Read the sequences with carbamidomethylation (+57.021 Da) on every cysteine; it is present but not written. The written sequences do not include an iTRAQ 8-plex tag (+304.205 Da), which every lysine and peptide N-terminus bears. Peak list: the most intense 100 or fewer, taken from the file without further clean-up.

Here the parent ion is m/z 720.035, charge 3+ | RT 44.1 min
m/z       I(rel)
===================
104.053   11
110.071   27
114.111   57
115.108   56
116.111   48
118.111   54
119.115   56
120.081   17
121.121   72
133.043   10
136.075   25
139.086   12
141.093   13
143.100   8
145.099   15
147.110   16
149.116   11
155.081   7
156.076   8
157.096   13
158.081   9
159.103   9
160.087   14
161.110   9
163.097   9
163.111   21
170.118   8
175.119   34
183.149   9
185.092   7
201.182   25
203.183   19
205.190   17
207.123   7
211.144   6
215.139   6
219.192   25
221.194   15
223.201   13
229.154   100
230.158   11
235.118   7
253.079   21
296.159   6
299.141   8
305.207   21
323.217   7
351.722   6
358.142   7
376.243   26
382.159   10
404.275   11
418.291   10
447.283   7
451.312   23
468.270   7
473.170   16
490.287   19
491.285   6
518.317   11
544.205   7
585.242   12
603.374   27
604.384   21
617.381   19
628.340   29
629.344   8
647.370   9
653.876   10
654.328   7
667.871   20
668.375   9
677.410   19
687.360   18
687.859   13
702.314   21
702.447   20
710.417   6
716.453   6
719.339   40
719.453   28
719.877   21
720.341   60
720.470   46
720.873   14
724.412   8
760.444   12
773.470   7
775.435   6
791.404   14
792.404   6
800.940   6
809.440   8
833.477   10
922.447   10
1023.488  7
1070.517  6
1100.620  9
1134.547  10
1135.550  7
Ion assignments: 104.05 (imm M), 114.11 (reporter), 115.11 (reporter), 116.11 (reporter), 118.11 (reporter), 119.12 (reporter), 121.12 (reporter), 136.08 (imm Y), 175.12 (y1), 376.24 (b1), 490.29 (b2), 603.37 (b3), 628.34 (y6), 629.34 (y6 M+1), 702.45 (b4), 791.40 (y7), 792.40 (y7 M+1), 833.48 (b5), 922.45 (y8), 1023.49 (y9)
Candidates:
- ANIVMSGGTTMYPGIADR - very strong
Calculated monoisotopic mass: 2157.0865 Da
Explained intensity: 34%
Bonds covered: 10 of 17
Peptide ends: one end was not made by the enzyme

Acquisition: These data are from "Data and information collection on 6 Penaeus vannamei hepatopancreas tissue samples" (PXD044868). Origin (species): Penaeus vannamei. The sample: material: hepatopancreas; treatment: white spot syndrome virus infection; time: 12 h post infection. The protease here was trypsin. Analysis was carried out on Q Exactive HF.